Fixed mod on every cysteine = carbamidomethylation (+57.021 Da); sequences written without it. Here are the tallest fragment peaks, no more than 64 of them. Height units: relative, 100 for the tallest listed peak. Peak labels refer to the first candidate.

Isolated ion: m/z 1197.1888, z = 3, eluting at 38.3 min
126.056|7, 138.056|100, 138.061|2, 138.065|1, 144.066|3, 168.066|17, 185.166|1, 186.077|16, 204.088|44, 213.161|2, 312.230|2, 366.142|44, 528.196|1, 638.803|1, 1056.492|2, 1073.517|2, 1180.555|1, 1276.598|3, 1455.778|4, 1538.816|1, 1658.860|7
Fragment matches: y10 (1073.517) | b2 +VL (213.161) | b3 +V (312.230) | y10-NH3 (1056.492) | a2 (185.166) | HexNAc fragment oxonium (138.056) | HexNAc fragment oxonium (144.066) | HexNAc-2H2O oxonium (168.066) | HexNAc-H2O oxonium (186.077) | HexNAc oxonium (204.088) | HexHexNAc oxonium (366.142) | Hex2HexNAc oxonium (528.196) | Y0 (1455.778) | Y1 (1658.860)
Plausible peptides:
  VLVAPPSEEANTTK plus an N-glycan near 2134 Da; its composition is open (fairly high)
Measured neutral mass: 3588.545 Da

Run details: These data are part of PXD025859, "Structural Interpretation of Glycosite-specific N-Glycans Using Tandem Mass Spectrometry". Sample details: organism: Mus musculus; material: brain; treatment: sialidase. Peptides were generated by digestion with trypsin. Tandem mass spectra were obtained on Orbitrap Fusion Lumos by means of HCD fragmentation.